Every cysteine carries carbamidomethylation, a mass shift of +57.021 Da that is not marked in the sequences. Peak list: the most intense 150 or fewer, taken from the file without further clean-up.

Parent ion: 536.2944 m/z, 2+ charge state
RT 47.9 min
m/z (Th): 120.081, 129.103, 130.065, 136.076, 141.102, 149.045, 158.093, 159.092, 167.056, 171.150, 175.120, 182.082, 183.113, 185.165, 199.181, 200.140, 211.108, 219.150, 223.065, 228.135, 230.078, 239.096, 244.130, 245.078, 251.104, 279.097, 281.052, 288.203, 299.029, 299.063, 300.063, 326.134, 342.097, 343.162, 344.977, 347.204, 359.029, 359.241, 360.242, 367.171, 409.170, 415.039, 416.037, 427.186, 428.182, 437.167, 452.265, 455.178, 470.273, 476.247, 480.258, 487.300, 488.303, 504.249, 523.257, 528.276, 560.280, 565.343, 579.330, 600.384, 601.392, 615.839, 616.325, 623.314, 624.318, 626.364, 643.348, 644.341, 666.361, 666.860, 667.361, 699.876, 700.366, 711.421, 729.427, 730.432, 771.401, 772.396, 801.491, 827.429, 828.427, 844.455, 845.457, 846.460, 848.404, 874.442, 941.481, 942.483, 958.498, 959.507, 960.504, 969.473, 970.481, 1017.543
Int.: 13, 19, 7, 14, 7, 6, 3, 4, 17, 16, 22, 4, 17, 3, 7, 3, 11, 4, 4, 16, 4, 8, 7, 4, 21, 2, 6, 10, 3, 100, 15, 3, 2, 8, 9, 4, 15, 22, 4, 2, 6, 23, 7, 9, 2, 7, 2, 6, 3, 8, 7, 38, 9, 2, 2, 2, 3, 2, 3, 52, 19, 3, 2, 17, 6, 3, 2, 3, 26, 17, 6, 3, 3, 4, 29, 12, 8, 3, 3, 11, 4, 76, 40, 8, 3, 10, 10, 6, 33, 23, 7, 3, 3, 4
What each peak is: 175.120 -> y1+ | 288.203 -> y2+ | 359.241 -> y3+ | 487.300 -> y4+ | 600.384 -> y5+ | 729.427 -> y6+ | 844.455 -> y7+ | 958.498 -> y8+ | 228.135 -> b2+ | 343.162 -> b3+ | 158.093 -> y1-NH3+ | 470.273 -> y4-NH3+ | 711.421 -> y6-H2O+ | 827.429 -> y7-NH3+ | 211.108 -> b2-NH3+ | 326.134 -> b3-NH3+ | 455.178 -> b4-NH3+ | 200.140 -> a2+ | 230.078 -> int(ND) | 245.078 -> int(DE) | 360.242 -> y3+ 13C | 488.303 -> y4+ 13C | 601.392 -> y5+ 13C | 730.432 -> y6+ 13C | 828.427 -> y7-NH3+ 13C | 845.457 -> y7+ 13C | 846.460 -> y7+ 13C2 | 959.507 -> y8+ 13C | 960.504 -> y8+ 13C2
Candidate: LNDELQALR (confidence 99%)
Mods: none | Molecular formula: C45H78N14O16 | Intensity explained: 46% | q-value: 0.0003 | Protein: Protein WWC2 (Wwc2, Q6NXJ0) | Protein positions: 1078-1086 | Stretches of unproven order: none

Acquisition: Species of origin: Mus musculus. Recorded for this sample: strain: Neuro2A; material: cells; genotype: BioID-EML1 wild type; treatment: biotin; dose: 0.05 mM; extract: streptavidin pull-down of biotinylated proteins. Protease used: trypsin. Peptides were fragmented with HCD and the spectra were recorded on Q Exactive.